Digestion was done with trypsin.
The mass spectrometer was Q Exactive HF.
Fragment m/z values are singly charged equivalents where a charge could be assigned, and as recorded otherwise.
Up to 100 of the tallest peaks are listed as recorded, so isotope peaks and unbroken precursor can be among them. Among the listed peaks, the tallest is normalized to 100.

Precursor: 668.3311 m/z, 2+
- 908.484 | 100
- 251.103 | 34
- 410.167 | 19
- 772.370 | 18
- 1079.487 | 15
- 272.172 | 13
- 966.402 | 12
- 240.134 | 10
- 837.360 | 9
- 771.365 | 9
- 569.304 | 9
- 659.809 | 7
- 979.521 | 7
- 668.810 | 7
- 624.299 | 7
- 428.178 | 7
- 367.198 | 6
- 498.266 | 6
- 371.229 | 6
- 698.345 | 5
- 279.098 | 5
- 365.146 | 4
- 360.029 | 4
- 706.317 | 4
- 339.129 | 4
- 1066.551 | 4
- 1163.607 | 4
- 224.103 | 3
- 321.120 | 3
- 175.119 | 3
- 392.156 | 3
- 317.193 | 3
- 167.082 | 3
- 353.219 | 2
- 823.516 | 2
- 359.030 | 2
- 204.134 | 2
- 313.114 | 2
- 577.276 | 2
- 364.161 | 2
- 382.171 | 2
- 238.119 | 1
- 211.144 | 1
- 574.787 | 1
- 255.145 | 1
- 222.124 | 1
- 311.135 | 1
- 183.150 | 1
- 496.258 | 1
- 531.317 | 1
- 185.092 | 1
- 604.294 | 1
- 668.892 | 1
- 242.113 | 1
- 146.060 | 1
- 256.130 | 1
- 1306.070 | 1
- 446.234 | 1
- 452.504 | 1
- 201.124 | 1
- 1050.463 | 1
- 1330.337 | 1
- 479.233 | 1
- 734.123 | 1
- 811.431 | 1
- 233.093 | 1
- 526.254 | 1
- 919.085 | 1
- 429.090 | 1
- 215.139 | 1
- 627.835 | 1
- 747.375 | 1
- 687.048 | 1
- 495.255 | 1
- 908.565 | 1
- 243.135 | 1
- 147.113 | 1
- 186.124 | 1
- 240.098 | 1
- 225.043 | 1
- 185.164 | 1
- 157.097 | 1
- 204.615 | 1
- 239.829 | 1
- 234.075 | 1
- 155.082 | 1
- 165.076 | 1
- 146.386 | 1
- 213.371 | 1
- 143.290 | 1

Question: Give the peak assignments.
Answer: 175.119 = y1 | 272.172 = y2 | 498.266 = y4 | 569.304 = y5 | 698.345 = y6 | 811.431 = y7 | 908.484 = y8 | 979.521 = y9 | 1066.551 = y10 | 1163.607 = y11 | 428.178 = b5 | 255.145 = y2-NH3 | 446.234 = y8-NH3 2+ | 339.129 = b4-H2O | 410.167 = b5-H2O | 242.113 = a3 | 155.082 = GP internal | 157.097 = PS-CO internal | 167.082 = PS-H2O internal | 183.150 = PL-CO internal | 185.092 = PS internal | 211.144 = PL internal | 215.139 = LE-CO internal | 238.119 = PSA-H2O internal | 243.135 = LE internal | 256.130 = PSA internal

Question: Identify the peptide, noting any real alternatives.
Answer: DGPSAPLEAPEPR
ID confidence: 99%

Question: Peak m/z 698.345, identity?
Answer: m/z 698.345: y6, the last 6 residues (EAPEPR), charge 1+.

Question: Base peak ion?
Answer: m/z 908.484 is due to y8, that is, the last 8 residues (PLEAPEPR), charge 1+.

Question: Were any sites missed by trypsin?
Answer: No, none.